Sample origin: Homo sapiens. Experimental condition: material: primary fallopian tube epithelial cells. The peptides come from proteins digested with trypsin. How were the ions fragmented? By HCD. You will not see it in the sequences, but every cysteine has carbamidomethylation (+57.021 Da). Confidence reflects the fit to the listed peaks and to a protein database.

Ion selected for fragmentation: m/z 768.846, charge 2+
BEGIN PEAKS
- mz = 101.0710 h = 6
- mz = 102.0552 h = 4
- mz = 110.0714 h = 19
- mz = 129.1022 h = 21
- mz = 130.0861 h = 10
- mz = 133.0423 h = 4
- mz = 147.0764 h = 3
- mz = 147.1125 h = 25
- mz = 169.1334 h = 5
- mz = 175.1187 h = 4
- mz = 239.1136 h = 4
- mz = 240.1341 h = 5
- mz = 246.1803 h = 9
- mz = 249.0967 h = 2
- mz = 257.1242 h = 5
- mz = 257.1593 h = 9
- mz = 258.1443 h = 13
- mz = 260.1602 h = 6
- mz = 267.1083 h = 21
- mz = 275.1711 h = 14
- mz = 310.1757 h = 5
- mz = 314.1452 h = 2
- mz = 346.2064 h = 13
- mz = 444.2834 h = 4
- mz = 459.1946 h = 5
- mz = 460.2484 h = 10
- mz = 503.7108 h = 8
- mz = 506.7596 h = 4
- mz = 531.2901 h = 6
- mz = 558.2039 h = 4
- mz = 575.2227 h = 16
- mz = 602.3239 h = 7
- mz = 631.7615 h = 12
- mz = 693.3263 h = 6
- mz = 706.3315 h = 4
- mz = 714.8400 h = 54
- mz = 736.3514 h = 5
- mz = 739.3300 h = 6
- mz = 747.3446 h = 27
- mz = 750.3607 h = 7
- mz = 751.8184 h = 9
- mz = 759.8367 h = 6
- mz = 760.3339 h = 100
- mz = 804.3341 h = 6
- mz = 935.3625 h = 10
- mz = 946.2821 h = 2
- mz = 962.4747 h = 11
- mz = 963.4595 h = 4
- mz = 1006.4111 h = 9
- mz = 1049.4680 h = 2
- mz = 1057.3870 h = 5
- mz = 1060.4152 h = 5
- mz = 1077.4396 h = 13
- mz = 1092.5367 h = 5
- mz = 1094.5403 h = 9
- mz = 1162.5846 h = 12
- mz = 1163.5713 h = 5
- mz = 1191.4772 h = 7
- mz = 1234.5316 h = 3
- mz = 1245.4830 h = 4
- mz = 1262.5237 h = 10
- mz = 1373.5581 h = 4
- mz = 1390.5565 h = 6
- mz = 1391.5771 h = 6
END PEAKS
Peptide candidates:
1) [+43.0058]-REMDQTMAANAQK (prob. 0.99)
Molecular formula: C59H101N21O23S2 | Calculated mass: 1535.6821 Da | Share of listed intensity explained: 58% | Bond coverage: 8 of 12 | Species: Homo sapiens | Observed mass: 1535.677 Da | Order taken from the database: R1-D4, Q5-T6
Identified fragments: 101.0710 = imm Q, 102.0552 = imm E, 129.1022 = y1-H2O, 130.0861 = y1-NH3, 147.1125 = y1, 257.1242 = internal AAN, 257.1593 = y2-H2O, 258.1443 = y2-NH3, 275.1711 = y2, 314.1452 = internal NAQ, 346.2064 = y3, 460.2484 = y4, 503.7108 = b8^2, 531.2901 = y5, 558.2039 = b4-NH3, 575.2227 = b4, 602.3239 = y6, 631.7615 = b11^2, 759.8367 = precursor-H2O^2, 760.3339 = precursor-NH3^2, 804.3341 = b6, 935.3625 = b7, 962.4747 = y9, 1006.4111 = b8, 1060.4152 = b9-NH3, 1077.4396 = b9, 1191.4772 = b10, 1234.5316 = a11, 1245.4830 = b11-NH3, 1262.5237 = b11, 1373.5581 = b12-NH3, 1390.5565 = b12